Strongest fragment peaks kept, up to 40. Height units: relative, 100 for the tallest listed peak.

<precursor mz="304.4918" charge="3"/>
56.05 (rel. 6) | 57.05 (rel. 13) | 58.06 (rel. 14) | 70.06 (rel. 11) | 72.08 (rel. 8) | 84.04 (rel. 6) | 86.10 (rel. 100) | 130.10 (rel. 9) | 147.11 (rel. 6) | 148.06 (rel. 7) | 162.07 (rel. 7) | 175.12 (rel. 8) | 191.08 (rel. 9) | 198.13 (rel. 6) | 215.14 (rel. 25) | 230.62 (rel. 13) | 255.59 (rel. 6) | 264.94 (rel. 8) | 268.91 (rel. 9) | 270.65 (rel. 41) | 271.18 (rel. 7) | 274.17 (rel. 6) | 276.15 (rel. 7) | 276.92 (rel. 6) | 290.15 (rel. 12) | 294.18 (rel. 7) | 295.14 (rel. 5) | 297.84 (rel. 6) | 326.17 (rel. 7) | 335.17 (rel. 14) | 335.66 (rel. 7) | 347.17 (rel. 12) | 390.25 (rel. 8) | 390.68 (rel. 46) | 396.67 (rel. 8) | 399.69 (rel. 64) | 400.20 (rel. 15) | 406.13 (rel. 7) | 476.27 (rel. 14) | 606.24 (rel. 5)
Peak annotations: 84.04: immonium E-H2O | 86.10: immonium L/I | 175.12: y_1 | 215.14: a_2 | 270.65: y_4++ | 290.15: y_2 | 326.17: y_5-H2O++ | 335.17: y_5++ | 390.68: y_6-H2O++ | 399.69: y_6++
Sequence: LEEHLDR [95%]
Modified residues: none; Chemical formula: C38H62N12O14; Precursor error: +3.0 ppm; Share of listed intensity explained: 56%; Bonds covered: 5 of 6; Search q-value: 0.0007; Protein: Branched-chain-amino-acid aminotransferase-like protein 2 (L484_020649, W9S953); Protein positions: 312-318; Measured neutral mass: 910.454 Da; Order not fixed by the main ion series: H4-L5

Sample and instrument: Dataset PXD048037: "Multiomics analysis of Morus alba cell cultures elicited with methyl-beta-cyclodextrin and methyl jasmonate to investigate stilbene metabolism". Organism(s): Morus alba. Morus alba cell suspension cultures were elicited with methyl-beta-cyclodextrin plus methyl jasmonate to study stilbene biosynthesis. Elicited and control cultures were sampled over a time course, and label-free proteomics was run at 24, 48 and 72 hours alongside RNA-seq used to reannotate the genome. The sample: material: suspension culture cells; extract: total protein, phenol extraction, tryptic digest. The digestion used trypsin. Instrument = 6550 iFunnel Q-TOF LC/MS; fragmentation = CID.